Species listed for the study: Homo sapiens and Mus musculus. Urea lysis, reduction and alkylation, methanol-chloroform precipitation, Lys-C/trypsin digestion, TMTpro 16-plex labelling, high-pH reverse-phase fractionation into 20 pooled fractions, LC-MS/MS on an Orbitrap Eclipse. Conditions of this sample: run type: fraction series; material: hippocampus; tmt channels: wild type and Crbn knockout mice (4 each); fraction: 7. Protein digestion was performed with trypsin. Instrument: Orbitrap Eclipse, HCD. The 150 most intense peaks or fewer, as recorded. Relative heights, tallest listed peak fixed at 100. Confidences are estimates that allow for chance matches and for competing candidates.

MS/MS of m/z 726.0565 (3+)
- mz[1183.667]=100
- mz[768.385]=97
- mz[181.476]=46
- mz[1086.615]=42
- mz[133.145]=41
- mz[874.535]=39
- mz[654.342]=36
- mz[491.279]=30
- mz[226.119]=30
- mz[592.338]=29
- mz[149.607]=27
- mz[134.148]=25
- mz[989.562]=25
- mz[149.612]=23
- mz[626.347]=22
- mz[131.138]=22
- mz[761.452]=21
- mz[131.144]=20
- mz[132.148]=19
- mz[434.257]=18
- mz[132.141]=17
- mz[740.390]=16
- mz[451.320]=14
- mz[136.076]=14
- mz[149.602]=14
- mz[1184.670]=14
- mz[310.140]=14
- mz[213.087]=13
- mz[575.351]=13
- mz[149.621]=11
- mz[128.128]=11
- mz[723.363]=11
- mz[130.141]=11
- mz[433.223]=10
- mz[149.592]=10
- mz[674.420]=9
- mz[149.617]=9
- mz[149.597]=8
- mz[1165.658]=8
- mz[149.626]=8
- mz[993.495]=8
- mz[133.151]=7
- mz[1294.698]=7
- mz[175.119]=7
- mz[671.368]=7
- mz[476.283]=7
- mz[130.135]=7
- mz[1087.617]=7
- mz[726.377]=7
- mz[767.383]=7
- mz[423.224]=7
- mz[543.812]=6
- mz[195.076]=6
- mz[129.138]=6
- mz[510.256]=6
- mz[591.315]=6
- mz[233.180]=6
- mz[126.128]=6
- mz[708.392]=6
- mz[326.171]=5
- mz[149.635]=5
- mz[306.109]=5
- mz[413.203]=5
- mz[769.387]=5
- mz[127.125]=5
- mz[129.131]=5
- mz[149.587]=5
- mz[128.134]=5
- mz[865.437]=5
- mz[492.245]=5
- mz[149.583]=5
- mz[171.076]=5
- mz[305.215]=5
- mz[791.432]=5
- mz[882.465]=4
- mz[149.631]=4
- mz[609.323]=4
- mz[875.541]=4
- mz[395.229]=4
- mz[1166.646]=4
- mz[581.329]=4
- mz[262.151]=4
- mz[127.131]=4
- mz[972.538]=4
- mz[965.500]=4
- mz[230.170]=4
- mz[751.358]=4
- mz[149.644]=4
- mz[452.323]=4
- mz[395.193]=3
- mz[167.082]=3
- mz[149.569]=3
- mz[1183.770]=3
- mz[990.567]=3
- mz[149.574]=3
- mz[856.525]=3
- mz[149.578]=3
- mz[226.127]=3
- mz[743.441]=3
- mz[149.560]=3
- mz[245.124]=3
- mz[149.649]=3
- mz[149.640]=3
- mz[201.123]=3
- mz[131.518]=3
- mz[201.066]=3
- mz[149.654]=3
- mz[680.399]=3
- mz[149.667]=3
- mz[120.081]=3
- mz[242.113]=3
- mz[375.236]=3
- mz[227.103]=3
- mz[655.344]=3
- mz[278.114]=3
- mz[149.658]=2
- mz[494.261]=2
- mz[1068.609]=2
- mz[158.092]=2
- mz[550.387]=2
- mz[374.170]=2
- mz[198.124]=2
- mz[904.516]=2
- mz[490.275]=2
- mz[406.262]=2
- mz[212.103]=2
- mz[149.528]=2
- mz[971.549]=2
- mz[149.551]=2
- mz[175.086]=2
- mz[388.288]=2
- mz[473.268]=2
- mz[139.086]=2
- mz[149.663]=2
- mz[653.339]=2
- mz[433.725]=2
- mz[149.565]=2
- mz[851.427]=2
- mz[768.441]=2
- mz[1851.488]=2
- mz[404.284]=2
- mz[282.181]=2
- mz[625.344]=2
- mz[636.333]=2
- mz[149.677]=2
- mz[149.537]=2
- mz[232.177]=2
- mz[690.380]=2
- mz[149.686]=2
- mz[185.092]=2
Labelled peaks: 126.128 = tag reporter | 127.125 = tag reporter | 127.131 = tag reporter | 128.128 = tag reporter | 128.134 = tag reporter | 129.131 = tag reporter | 129.138 = tag reporter | 130.135 = tag reporter | 130.141 = tag reporter | 131.138 = tag reporter | 131.144 = tag reporter | 132.141 = tag reporter | 132.148 = tag reporter | 133.145 = tag reporter | 133.151 = tag reporter | 134.148 = tag reporter | 136.076 = Imm-Y | 158.092 = y1-NH3 | 175.119 = y1 | 185.092 = int(PD-CO) | 198.124 = int(PQ-CO) | 201.123 = int(LS) | 212.103 = int(NP) | 213.087 = int(PD) | 226.119 = int(PQ) | 245.124 = y2-NH3 | 262.151 = y2 | 278.114 = int(YN) | 305.215 = cleaved tag | 310.140 = int(PPD) | 326.171 = int(PDL) | 375.236 = y3 | 406.262 = a1 | 413.203 = int(PDLS) | 423.224 = int(PPDL) | 434.257 = b1 | 473.268 = b2-H2O | 476.283 = y4 | 491.279 = b2 | 510.256 = int(PPDLS) | 543.812 = y10^2 | 575.351 = y5 | 592.338 = y11^2 | 609.323 = int(PPDLSV) | 626.347 = a3 | 636.333 = b3-H2O | 654.342 = b3 | 655.344 = b3 iso1 | 674.420 = y6 | 740.390 = a4 | 743.441 = y7-H2O | 751.358 = b4-NH3 | 761.452 = y7 | 768.385 = b4 | 769.387 = b4 iso1 | 856.525 = y8-H2O | 865.437 = b5 | 874.535 = y8 | 875.541 = y8 iso1 | 965.500 = a6 | 971.549 = y9-H2O | 972.538 = y9-NH3 | 989.562 = y9 | 990.567 = y9 iso1 | 993.495 = b6 | 1068.609 = y10-H2O | 1086.615 = y10 | 1087.617 = y10 iso1 | 1165.658 = y11-H2O | 1166.646 = y11-NH3 | 1183.667 = y11 | 1184.670 = y11 iso1 | 1294.698 = y12-NH3
Peptide matches:
1) [TMTpro]-EGYNPQPPDLSVVTLSR (99%)
Chemical formula: C90[13C]7H155N23[15N]2O31
Theoretical neutral mass: 2175.1496 Da
Mass error: -0.9 ppm
Explained intensity: 70%
Protein match: Ryanodine receptor 1 (Ryr1, E9PZQ0)
Protein positions: 2854-2870
Neutral mass: 2175.148 Da
Residues whose order the peaks leave open: none